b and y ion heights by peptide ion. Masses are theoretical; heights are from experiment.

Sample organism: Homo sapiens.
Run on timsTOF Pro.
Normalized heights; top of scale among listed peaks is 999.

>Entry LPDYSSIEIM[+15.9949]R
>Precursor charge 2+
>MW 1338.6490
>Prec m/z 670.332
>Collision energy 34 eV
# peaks
[322.154:460] = y2,
[326.171:539] = b3,
[435.238:158] = y3,
[489.234:717] = b4,
[564.281:414] = y4,
[576.266:480] = b5,
[663.298:79] = b6,
[677.365:651] = y5,
[764.397:828] = y6,
[776.383:289] = b7,
[851.429:999] = y7,
[905.425:85] = b8,
[1014.492:447] = y8,
[1129.519:532] = y9,
[1165.545:355] = b10,
[1226.572:283] = y10

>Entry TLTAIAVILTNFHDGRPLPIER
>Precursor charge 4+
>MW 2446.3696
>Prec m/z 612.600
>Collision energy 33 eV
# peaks
[215.139:999] = b2,
[314.195:81] = y5^2+,
[387.224:357] = b4,
[469.283:463] = y8^2+,
[500.308:349] = b5,
[514.298:179] = y4,
[526.796:366] = y9^2+,
[595.325:244] = y10^2+,
[668.860:544] = y11^2+,
[698.403:219] = b13^2+,
[724.435:439] = y6,
[725.881:479] = y12^2+,
[776.405:966] = y13^2+,
[832.947:609] = y14^2+,
[889.489:512] = y15^2+,
[937.558:171] = y8,
[939.023:471] = y16^2+,
[967.547:81] = b18^2+,
[974.542:569] = y17^2+,
[1052.585:479] = y9

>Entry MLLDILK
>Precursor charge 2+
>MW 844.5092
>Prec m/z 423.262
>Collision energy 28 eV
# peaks
[245.132:293] = b2,
[260.197:624] = y2,
[358.216:375] = b3,
[373.281:812] = y3,
[473.243:206] = b4,
[488.308:737] = y4,
[601.392:999] = y5,
[714.476:500] = y6

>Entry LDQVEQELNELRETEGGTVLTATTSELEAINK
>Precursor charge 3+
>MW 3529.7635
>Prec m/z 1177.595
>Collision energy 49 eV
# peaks
[261.156:480] = y2,
[357.177:999] = b3,
[374.240:448] = y3,
[445.277:448] = y4,
[452.243:448] = y8^2+,
[456.245:408] = b4,
[574.320:480] = y5,
[585.288:456] = b5,
[687.404:607] = y6,
[695.875:280] = y13^2+,
[713.346:184] = b6,
[816.446:264] = y7,
[842.389:224] = b7,
[849.421:464] = b14^2+,
[903.478:424] = y8,
[913.942:424] = b15^2+,
[917.476:312] = y18^2+,
[955.473:424] = b8,
[970.963:448] = b17^2+,
[1004.526:224] = y9,
[1021.487:368] = b18^2+,
[1071.021:655] = b19^2+,
[1105.573:376] = y10,
[1110.571:536] = y21^2+,
[1127.563:464] = b20^2+,
[1176.611:559] = y11,
[1178.087:456] = b21^2+,
[1198.559:88] = b10,
[1231.635:400] = y23^2+,
[1264.130:567] = b23^2+,
[1277.658:416] = y12,
[1345.198:352] = y25^2+,
[1390.742:408] = y13,
[1409.719:695] = y26^2+,
[1422.691:392] = b26^2+,
[1538.270:296] = y28^2+,
[1543.754:88] = b28^2+,
[1635.815:352] = b30^2+,
[1704.901:168] = y17

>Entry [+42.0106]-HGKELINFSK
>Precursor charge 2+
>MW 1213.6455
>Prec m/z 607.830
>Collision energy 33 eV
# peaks
[365.193:698] = b3,
[381.213:517] = y3,
[494.236:784] = b4,
[495.256:388] = y4,
[607.320:740] = b5,
[608.340:422] = y5,
[720.404:999] = b6,
[721.424:362] = y6,
[834.447:603] = b7

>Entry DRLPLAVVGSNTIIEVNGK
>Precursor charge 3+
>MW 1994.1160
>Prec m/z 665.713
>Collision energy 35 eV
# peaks
[204.134:96] = y2,
[272.135:100] = b2,
[318.177:473] = y3,
[330.190:55] = y6^2+,
[333.700:151] = b6^2+,
[383.235:126] = b7^2+,
[385.219:159] = b3,
[417.246:172] = y4,
[432.769:346] = b8^2+,
[461.279:153] = b9^2+,
[482.272:88] = b4,
[494.277:50] = y9^2+,
[504.795:46] = b10^2+,
[546.288:247] = y5,
[566.304:121] = y11^2+,
[595.356:302] = b5,
[612.341:96] = b12^2+,
[659.372:660] = y6,
[665.372:180] = y13^2+,
[666.393:436] = b6,
[668.883:134] = b13^2+,
[757.433:46] = y15^2+,
[765.462:999] = b7,
[772.456:260] = y7,
[839.480:138] = b16^2+,
[864.530:335] = b8,
[873.504:94] = y8,
[921.552:42] = b9,
[987.547:117] = y9,
[1008.584:75] = b10,
[1074.579:122] = y10,
[1122.627:101] = b11,
[1131.600:228] = y11,
[1223.674:52] = b12,
[1230.669:101] = y12,
[1336.758:82] = b13

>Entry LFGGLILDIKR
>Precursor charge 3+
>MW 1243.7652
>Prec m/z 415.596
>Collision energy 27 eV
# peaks
[303.214:384] = y2,
[375.203:839] = b4,
[416.298:518] = y3,
[488.287:428] = b5,
[531.325:999] = y4,
[566.348:776] = y10^2+,
[644.409:803] = y5,
[757.493:455] = y6,
[927.599:500] = y8

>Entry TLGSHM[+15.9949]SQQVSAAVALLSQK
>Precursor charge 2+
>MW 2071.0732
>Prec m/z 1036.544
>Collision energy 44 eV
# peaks
[275.171:839] = y2,
[359.193:728] = b4,
[362.203:765] = y3,
[475.287:789] = y4,
[496.251:728] = b5,
[588.372:999] = y5,
[643.287:567] = b6,
[659.409:284] = y6,
[730.319:542] = b7,
[758.477:604] = y7,
[829.514:456] = y8,
[858.377:900] = b8,
[900.551:691] = y9,
[986.436:358] = b9,
[987.583:542] = y10,
[1085.504:123] = b10,
[1086.652:123] = y11,
[1172.536:136] = b11,
[1214.710:123] = y12,
[1314.611:370] = b13,
[1413.679:950] = b14,
[1597.800:136] = b16

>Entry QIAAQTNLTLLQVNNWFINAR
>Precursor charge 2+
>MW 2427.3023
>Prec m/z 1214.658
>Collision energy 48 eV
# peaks
[246.156:633] = y2,
[360.199:661] = y3,
[384.224:324] = b4,
[473.283:703] = y4,
[512.283:633] = b5,
[613.330:450] = b6,
[620.352:929] = y5,
[727.373:999] = b7,
[840.457:703] = b8,
[920.474:436] = y7,
[941.505:506] = b9,
[1034.517:774] = y8,
[1054.589:591] = b10,
[1133.585:872] = y9,
[1167.673:352] = b11,
[1261.644:872] = y10,
[1374.728:169] = y11,
[1394.800:394] = b13,
[1622.886:703] = b15

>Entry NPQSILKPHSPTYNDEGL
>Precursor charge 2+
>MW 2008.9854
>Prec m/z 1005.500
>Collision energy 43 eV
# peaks
[340.162:999] = b3,
[427.194:709] = b4,
[540.278:698] = b5,
[547.236:569] = y5,
[653.362:462] = b6,
[781.457:311] = b7,
[908.400:118] = y8,
[995.432:258] = y9,
[1015.568:473] = b9,
[1102.600:881] = b10,
[1132.491:118] = y10,
[1229.543:774] = y11,
[1357.638:107] = y12,
[1463.764:387] = b13